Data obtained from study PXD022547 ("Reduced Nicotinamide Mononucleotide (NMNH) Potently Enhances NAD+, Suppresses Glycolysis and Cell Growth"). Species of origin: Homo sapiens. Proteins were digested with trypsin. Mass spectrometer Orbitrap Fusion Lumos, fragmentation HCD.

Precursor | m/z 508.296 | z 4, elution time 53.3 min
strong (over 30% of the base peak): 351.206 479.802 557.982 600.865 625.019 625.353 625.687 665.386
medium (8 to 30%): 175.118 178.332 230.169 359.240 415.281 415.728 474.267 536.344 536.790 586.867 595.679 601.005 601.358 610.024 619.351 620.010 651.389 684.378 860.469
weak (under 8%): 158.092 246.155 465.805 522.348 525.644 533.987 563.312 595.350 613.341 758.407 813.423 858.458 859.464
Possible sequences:
  (tmt)-LK(tmt)EELEEARDIAR (99%)
Molecular formula: C82[13C]8H154N22[15N]2O28; Backbone bonds with an ion: 10 of 12; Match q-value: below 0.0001; Taxon: Homo sapiens; Observed mass: 2029.155 Da; Order taken from the database: K2-E3, A8-R9
Fragment matches: y1 175.118; y2 246.155; y3 359.240; y4 474.267; y6²⁺ 351.206; y7²⁺ 415.728; y9²⁺ 536.790; y12³⁺ 563.312; b3²⁺ 415.281; b4²⁺ 479.802; b5²⁺ 536.344; b6²⁺ 600.865; b7²⁺ 665.386; b10³⁺ 557.982; b11³⁺ 595.679; b12³⁺ 619.351; y1-NH3 158.092; y5-NH3 613.341; y6-NH3 684.378; y7-NH3 813.423; cleaved tag 230.169